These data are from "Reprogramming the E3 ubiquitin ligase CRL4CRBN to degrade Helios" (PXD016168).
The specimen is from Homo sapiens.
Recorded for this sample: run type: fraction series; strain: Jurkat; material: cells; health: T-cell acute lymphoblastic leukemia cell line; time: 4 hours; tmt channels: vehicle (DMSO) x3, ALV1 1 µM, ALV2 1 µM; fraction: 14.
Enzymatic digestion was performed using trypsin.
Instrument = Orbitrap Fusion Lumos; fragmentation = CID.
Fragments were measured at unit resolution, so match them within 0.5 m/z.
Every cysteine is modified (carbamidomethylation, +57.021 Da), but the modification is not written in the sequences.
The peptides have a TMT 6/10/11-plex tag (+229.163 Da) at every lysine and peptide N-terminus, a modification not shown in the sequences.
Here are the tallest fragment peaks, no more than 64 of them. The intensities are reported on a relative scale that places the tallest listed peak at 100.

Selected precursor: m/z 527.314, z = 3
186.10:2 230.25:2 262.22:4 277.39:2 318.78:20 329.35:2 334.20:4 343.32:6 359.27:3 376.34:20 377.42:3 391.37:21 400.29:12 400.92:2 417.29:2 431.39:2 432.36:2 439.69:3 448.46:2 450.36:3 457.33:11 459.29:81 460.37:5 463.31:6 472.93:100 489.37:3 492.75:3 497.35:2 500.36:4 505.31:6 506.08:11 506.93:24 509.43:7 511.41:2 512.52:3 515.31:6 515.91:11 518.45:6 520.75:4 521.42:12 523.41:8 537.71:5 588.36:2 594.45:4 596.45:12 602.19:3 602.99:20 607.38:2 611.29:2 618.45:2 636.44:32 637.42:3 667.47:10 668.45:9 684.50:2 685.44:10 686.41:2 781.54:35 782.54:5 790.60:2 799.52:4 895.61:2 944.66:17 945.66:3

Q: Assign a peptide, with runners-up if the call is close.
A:
1. VPAVANYIM(+15.99)K - almost certain

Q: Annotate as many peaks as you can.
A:
mz,ion
376.34,y1
523.41,y2
262.22,y2(2+)
636.44,y3
318.78,y3(2+)
799.52,y4
400.29,y4(2+)
457.33,y5(2+)
492.75,y6(2+)
497.35,b3
596.45,b4
667.47,b5
391.37,b6(2+)
944.66,b7
472.93,b7(2+)
602.99,b9(2+)
359.27,y1-NH3
505.31,y2-H2O
781.54,b6 or y4-H2O
521.42,precursor-H2O(3+)
377.42,y1 isotope
637.42,y3 isotope
945.66,b7 isotope

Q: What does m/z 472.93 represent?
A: The ion observed at m/z 472.93 is b7(2+). It represents the first 7 residues (VPAVANY), charge 2+.

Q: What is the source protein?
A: Activity-dependent neuroprotector homeobox protein (ADNP, Q9H2P0), residues 474 to 483.

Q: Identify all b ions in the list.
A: b3, b4, b5, b6, b7 and b9.

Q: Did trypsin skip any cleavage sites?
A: None present.